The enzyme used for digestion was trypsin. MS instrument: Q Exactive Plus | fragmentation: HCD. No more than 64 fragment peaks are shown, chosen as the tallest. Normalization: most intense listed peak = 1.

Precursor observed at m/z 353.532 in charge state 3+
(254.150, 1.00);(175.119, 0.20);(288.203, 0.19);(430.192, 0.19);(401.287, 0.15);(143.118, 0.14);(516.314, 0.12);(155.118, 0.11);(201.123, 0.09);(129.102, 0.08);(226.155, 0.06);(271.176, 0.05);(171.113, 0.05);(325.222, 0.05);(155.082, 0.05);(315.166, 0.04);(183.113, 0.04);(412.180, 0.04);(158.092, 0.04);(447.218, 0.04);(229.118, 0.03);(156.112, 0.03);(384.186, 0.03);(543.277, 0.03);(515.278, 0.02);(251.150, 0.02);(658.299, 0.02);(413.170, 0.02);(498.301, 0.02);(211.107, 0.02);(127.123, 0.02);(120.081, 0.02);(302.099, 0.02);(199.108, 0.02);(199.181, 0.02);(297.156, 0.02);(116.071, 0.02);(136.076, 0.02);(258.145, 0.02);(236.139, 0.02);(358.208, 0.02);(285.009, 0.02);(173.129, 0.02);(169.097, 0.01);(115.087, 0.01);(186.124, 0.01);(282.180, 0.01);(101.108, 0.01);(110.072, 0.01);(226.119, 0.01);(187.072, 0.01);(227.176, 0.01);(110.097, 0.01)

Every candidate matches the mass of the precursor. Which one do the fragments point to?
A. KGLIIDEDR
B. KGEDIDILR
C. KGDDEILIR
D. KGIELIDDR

The peptide is KGEDIDILR (B). A count of matched b and y ions gives 2 for A, 9 for B, 5 for C and 3 for D.

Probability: 99%
Peak identities: 101.11 a1+; 158.09 y1-NH3+; 169.10 b2-NH3+; 175.12 y1+; 186.12 b2+; 271.18 y2-NH3+; 288.20 y2+; 297.16 b3-H2O+; 302.10 int GED; 315.17 b3+; 401.29 y3+; 412.18 b4-H2O+; 413.17 b4-NH3+; 430.19 b4+; 498.30 y4-H2O+; 515.28 a5+; 516.31 y4+; 543.28 b5+; 658.30 b6+